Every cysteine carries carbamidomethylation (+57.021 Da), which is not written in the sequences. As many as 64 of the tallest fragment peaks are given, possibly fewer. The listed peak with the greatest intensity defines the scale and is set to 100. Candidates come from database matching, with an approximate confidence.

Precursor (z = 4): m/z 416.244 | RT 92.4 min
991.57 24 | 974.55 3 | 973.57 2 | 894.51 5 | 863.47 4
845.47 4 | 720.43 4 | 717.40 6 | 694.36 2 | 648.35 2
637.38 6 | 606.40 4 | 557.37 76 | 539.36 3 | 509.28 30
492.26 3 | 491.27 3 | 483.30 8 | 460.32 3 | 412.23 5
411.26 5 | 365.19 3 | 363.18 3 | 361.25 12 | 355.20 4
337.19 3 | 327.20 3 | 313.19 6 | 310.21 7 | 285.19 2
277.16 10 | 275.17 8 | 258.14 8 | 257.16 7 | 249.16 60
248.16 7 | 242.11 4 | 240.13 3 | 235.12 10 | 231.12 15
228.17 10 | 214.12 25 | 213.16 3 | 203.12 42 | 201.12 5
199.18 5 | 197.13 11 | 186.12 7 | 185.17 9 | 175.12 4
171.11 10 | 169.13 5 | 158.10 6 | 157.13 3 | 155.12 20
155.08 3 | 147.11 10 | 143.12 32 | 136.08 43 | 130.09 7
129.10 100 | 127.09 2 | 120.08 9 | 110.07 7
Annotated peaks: 147.11 -> y1 +K, 275.17 -> y2 +Q, 412.23 -> y3 +H, 509.28 -> y4 +P, 637.38 -> y5 +K, 894.51 -> y8 +GSI, 991.57 -> y9 +P, 214.12 -> b2 +(carb)-GL, 313.19 -> b3 +V, 129.10 -> y1-H2O, 130.09 -> y1-NH3, 257.16 -> y2-H2O, 258.14 -> y2-NH3, 491.27 -> y4-H2O, 492.26 -> y4-NH3, 973.57 -> y9-H2O, 186.12 -> a2, 285.19 -> a3, 242.11 -> int(PGS), 355.20 -> int(PGSI), 363.18 -> int(PHQ), 483.30 -> int(PGSIK), 110.07 -> H immonium
Proposed sequence: (carb)-GLVMVKPGSIKPHQK
Estimated confidence: 0.99
Modified residues: carbamylation on the N-terminus; Calculated monoisotopic mass: 1660.9447 Da; Explained intensity: 37%; Backbone bonds with an ion: 9 of 14; Protein match: Elongation factor Tu, mitochondrial (TUFM, P49411); Residues: 340-354; Protein's organism: Homo sapiens

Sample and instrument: This sample is of Homo sapiens origin. Digested with trypsin. Peptide fragmentation: HCD.